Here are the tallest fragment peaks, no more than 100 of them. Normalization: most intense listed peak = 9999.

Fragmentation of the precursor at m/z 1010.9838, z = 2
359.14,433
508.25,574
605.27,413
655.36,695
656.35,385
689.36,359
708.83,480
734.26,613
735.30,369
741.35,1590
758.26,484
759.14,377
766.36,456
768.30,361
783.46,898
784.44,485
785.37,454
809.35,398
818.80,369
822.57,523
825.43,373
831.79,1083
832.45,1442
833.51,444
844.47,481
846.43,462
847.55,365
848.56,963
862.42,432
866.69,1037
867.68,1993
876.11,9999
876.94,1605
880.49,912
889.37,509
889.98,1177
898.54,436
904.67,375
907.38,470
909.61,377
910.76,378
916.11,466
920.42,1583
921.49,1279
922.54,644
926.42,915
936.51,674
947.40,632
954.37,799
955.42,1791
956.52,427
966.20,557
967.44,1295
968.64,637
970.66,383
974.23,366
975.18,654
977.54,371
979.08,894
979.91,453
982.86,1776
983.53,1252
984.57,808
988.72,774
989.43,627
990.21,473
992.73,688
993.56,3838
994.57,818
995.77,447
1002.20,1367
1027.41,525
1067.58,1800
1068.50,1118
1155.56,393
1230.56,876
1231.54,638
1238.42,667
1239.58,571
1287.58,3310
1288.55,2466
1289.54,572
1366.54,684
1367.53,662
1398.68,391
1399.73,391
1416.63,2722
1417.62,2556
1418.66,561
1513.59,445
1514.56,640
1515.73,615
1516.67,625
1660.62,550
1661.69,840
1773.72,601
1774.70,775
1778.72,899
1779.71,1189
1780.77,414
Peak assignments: 508.25 = y4, 655.36 = y5, 783.46 = y6, 920.42 = y7, 1067.58 = y8, 1230.56 = y9, 1287.58 = y10, 1416.63 = y11, 708.83 = y11(2+), 831.79 = y13(2+), 982.86 = y15(2+), 359.14 = b3, 605.27 = b5, 734.26 = b6, 954.37 = b8, 1238.42 = b10, 1366.54 = b11, 1513.59 = b12, 1660.62 = b13, 1773.72 = b14, 766.36 = y6-NH3, 1398.68 = y11-H2O, 880.49 = y14-H2O(2+), 926.42 = a8, 1002.20 = prec-H2O(2+), 656.35 = y5 M+1, 735.30 = b6 M+1, 784.44 = y6 M+1, 1068.50 = y8 M+1, 1231.54 = y9 M+1, 1239.58 = b10 M+1, 1288.55 = y10 M+1, 1367.53 = b11 M+1, 1417.62 = y11 M+1, 1774.70 = b14 M+1
Suggested sequence: GWDFVEGYFHQFFLTK
ID confidence: 0.99
Other candidates: none close
Calculated mass: 2019.9519 Da | Share of listed intensity explained: 38% | Bonds covered: 12 of 15 | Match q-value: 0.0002 | Precursor neutral mass: 2019.953 Da | Order not fixed by the main ion series: W2-D3, F4-V5, T15-K16

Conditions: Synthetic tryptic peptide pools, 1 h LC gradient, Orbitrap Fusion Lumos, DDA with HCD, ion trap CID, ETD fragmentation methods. The sample: run type: standard; material: synthetic tryptic peptide pool. Dissociation method: CID. Low-resolution MS/MS; allow 0.5 m/z on fragment masses. Sample: chemically synthesised peptides.